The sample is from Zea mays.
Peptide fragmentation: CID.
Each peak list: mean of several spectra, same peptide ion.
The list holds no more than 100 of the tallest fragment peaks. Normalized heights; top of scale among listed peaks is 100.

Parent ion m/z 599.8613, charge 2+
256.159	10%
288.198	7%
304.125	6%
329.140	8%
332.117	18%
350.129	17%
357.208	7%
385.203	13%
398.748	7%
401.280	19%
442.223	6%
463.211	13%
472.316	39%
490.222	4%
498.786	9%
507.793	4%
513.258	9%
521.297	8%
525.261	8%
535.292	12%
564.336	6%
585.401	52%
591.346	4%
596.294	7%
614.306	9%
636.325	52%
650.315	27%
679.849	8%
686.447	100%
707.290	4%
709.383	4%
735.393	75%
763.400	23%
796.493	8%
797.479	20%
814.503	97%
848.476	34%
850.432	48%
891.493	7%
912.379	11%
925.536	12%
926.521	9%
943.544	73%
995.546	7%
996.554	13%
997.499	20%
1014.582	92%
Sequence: ALAEQTLALLR
Posterior probability: 99%
Other contenders: none found
Bond coverage: 9 of 10
Order not fixed by the main ion series: L10-R11
What each peak is:
y6: 686.447
y7: 814.503
y9: 1014.582
y8: 943.544
y5: 585.401
y4: 472.316
y7-NH3: 797.479
y3: 401.280
b4: 385.203
y8-H2O: 925.536
b3: 256.159
b5: 513.258
y9-H2O^2+: 498.786
y8-NH3: 926.521
b6: 614.306
y7-H2O: 796.493
int AEQ: 329.140
a4: 357.208
y2: 288.198
b6-H2O: 596.294
y7-H2O^2+: 398.748
int LAEQ: 442.223
y10^2+: 564.336
b7-H2O: 709.383
y9^2+: 507.793
parent-NH3^2+: 591.346